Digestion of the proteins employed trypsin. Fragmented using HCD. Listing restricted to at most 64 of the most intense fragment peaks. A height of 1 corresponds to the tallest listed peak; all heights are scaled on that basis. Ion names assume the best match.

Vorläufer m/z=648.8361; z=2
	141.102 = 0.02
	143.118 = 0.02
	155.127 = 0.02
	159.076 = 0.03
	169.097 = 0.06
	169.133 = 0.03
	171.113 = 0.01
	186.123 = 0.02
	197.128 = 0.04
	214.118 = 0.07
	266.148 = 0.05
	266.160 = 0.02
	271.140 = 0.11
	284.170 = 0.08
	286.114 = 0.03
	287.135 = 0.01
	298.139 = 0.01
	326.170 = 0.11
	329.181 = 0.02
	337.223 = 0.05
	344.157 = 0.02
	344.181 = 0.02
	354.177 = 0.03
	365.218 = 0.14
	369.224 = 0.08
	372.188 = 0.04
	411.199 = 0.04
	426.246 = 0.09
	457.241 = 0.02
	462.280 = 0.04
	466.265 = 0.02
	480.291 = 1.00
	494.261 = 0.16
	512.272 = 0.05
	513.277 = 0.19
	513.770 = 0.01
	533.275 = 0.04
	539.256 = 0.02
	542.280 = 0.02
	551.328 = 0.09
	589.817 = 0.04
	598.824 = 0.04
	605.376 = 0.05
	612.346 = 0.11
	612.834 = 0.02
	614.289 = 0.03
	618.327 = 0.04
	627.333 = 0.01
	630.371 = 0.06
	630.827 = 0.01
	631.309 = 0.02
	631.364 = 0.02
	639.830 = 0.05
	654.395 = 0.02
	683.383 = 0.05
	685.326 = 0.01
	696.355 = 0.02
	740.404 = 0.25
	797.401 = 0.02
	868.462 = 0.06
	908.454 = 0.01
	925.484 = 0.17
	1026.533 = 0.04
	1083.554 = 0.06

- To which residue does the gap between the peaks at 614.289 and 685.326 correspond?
  Here the gap is 71.037, a match for alanine (A) with its residue mass of 71.037.

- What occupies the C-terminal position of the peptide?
  Arginine, symbol R.

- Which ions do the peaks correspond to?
  y3 369.224; y4 426.246; y5 513.277; y6 612.346; y7 683.383; y8 740.404; y9 868.462; y10 925.484; y11 1026.533; y11++ 513.770; y12 1083.554; y12++ 542.280; y13++ 598.824; b2 214.118; b3 271.140; b4 372.188; b7 614.289; b8 685.326; y10-NH3 908.454; y12-H2O++ 533.275; y13-H2O++ 589.817; b4-H2O 354.177; b5-H2O 411.199; b6-H2O 539.256; a2 186.123; precursor-H2O++ 639.830; int LG-CO 143.118; int GT 159.076; int LG 171.113; int TGQ 287.135; int LGTG 329.181; int GTGQ 344.157

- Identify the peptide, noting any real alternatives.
  1. (carb)-GLGTGQGAVSGPPR - confident

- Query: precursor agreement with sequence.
  The computed m/z is 648.8364; the error is therefore -0.4 ppm.